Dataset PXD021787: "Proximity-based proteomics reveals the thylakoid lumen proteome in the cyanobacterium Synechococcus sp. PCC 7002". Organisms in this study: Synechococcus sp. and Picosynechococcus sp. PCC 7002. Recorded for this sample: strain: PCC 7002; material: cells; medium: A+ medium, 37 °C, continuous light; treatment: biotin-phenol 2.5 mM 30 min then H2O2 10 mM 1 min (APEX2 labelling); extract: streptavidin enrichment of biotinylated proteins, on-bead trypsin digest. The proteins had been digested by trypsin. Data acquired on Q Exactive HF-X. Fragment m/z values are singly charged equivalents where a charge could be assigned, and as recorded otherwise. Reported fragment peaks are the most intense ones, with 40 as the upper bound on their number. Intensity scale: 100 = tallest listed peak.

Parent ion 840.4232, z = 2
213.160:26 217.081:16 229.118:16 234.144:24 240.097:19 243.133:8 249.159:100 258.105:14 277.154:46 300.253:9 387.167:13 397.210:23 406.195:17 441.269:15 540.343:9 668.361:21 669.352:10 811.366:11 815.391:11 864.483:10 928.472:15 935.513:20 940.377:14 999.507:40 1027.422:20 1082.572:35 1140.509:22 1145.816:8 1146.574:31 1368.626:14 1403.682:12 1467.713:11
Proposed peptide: YLEQFALM(+15.99)GTIYSK
ID confidence: almost certain, 99%
Modified residues: oxidation on M8; Calculated monoisotopic mass: 1678.8276 Da; Explained intensity: 62%; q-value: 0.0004; Neutral mass: 1678.832 Da
Labelled peaks:
213.160 26 unknown
217.081 16 unknown
229.118 16 unknown
234.144 24 y2
240.097 19 internal EQ-H2O
243.133 8 internal LE
249.159 100 a2
258.105 14 internal EQ
277.154 46 b2
300.253 9 unknown
387.167 13 unknown
397.210 23 y3
406.195 17 b3
441.269 15 unknown
540.343 9 unknown
668.361 21 y6
669.352 10 unknown
811.366 11 unknown
815.391 11 y7
864.483 10 y8-CH4SO
928.472 15 y8
935.513 20 y9-CH4SO
940.377 14 unknown
999.507 40 y9
1027.422 20 unknown
1082.572 35 unknown
1140.509 22 unknown
1145.816 8 unknown
1146.574 31 y10
1368.626 14 unknown
1403.682 12 y12
1467.713 11 unknown